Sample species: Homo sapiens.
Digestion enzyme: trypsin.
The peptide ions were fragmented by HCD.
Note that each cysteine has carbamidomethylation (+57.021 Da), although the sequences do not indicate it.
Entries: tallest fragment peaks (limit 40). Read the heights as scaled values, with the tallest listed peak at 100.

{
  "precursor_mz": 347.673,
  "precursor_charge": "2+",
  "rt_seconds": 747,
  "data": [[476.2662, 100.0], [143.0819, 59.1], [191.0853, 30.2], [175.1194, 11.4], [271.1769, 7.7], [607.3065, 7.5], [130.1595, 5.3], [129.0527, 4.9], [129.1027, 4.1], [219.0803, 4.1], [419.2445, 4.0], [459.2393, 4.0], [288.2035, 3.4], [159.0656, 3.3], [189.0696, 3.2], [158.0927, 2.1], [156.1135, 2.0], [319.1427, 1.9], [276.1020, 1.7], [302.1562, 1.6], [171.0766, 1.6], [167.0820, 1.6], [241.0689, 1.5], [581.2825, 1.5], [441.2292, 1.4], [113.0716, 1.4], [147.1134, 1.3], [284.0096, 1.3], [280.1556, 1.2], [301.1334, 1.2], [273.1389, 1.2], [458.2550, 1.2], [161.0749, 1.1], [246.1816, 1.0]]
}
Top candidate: SMGMIR (80%); SMGMLR (15%)
Observed mass: 693.331 Da
Identified fragments (top candidate):
ion	m/z
y_1 +R	175.12
y_2 +I	288.20
y_3 +M	419.24
y_4 +G	476.27
y_5 +M	607.31
b_2 +SM	219.08
b_3 +G	276.10
y_1-NH3	158.09
y_2-NH3	271.18
y_4-H2O	458.26
y_4-NH3	459.24
a_2	191.09
int. MG-CO	161.07
int. MG	189.07
int. GMI	302.16